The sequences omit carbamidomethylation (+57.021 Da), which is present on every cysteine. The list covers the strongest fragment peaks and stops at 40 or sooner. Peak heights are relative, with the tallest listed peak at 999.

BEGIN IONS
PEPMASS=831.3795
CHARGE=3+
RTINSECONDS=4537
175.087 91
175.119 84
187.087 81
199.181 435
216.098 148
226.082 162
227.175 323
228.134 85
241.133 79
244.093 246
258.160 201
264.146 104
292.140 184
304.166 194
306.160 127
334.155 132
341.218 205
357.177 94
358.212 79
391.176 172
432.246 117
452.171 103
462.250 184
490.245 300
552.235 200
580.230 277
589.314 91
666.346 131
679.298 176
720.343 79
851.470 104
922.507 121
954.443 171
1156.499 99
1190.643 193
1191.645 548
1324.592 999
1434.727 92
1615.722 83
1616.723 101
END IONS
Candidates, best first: {"VGFWVGACPGHPASDAYTGWNSR": "90%"}
Modified residues: only the fixed ones
Calculated mass: 2491.1128 Da
Mass error: +1.6 ppm
Share of listed intensity explained: 40%
Backbone bonds with an ion: 9 of 22
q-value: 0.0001
Neutral mass: 2491.117 Da
Residues the ladder does not order: V1-F3, G6-C8, P9-H11, P12-A13, S14-D15, A16-Y17, T18-S22
Marked peaks:
1324.592: y(12)
490.245: b(4)
304.166: b(3)
292.140: internal PGH
462.250: a(4)
391.176: internal GFW
954.443: y(8)
452.171: internal CPGH
1616.723: y(15)+i
1156.499: y(10)
589.314: b(5)
228.134: internal VGA
175.119: y(1)
1615.722: y(15)
720.343: y(6)

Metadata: Protein cleavage by trypsin. Instrument for these spectra: Q Exactive.